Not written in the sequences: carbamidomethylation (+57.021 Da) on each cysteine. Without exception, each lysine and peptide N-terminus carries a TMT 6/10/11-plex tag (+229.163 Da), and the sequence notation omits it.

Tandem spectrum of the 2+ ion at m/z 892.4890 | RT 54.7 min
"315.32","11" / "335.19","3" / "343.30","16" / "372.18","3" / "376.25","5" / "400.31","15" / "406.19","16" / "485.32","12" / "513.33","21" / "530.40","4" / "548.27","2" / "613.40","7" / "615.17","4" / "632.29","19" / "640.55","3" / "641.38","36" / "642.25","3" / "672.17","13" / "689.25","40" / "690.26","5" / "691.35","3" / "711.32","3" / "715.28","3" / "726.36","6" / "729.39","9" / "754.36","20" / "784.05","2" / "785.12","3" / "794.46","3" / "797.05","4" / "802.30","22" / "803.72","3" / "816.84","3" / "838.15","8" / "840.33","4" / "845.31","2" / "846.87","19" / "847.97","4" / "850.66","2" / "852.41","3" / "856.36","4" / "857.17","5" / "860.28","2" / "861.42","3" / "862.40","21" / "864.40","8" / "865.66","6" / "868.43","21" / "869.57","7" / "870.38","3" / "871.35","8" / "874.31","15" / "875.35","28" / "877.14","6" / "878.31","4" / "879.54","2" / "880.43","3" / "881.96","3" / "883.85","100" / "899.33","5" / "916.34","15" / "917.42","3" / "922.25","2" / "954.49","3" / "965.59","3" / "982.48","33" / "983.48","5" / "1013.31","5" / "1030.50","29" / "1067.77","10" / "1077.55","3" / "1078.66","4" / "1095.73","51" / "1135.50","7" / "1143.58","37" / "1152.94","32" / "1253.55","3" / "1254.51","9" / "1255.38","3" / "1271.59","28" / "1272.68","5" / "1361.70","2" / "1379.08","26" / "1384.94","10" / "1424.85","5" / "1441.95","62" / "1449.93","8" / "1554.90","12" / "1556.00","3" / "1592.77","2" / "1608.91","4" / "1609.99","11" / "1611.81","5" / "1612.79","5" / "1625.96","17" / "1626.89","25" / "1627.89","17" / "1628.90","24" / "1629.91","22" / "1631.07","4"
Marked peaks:
a(1)	315.32
y(2)	335.19
b(1)	343.30
a(2)	372.18
b(2)	400.31
y(3)	406.19
a(3)	485.32
b(3)	513.33
a(4)	613.40
y(5)-17	615.17
y(5)	632.29
b(4)	641.38
b(4) isotope	642.25
y(6)-17	672.17
y(6)	689.25
y(6) isotope	690.26
a(5)	726.36
b(5)	754.36
y(7)	802.30
b(6)-18	850.66
b(6)	868.43
b(6) isotope	869.57
prec-18^2+	883.85
y(8)-17	899.33
y(8)	916.34
y(8) isotope	917.42
b(7)-17	965.59
b(7)	982.48
b(7) isotope	983.48
y(9)	1030.50
b(8)-18	1077.55
b(8)-17	1078.66
b(8)	1095.73
y(10)	1143.58
b(9)	1152.94
y(11)-18	1253.55
y(11)-17	1254.51
y(11)-17 isotope	1255.38
y(11)	1271.59
y(11) isotope	1272.68
b(11)-17	1361.70
y(12)	1384.94
y(13)	1441.95
b(12)	1449.93
b(13)-17	1592.77
b(13)	1609.99
Matches:
#1 LGLQLNNLGPEACR | very strong
Modified residues: only the fixed ones; Formula: C73[13C]4H131N22[15N]O23S; Monoisotopic mass: 1782.9613 Da; Error: +1.2 ppm; Backbone bonds with an ion: 12 of 13; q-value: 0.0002; From protein: NLR family member X1 (Nlrx1, Q3TL44); Residues: 755-768; Taxon: Mus musculus; Order taken from the database: P10-E11

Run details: In terms of species, the sample is from Mus musculus. Liver lysed in urea/EPPS, reduced, alkylated, Lys-C/trypsin digested, TMT11plex labelled with pooled reference channel, basic pH reversed-phase fractionation (12 of 24 fractions), nanoLC on Accucore C18, Orbitrap Fusion Lumos SPS-MS3. Experimental condition: material: liver; strain: Collaborative Cross inbred strains (mixed); mixed: 10 Collaborative Cross mice of both sexes plus pooled reference channel. Peptides were produced with trypsin as the protease. Data were collected with CID fragmentation on Orbitrap Fusion Lumos. Fragments were measured at unit resolution, so match them within 0.5 m/z.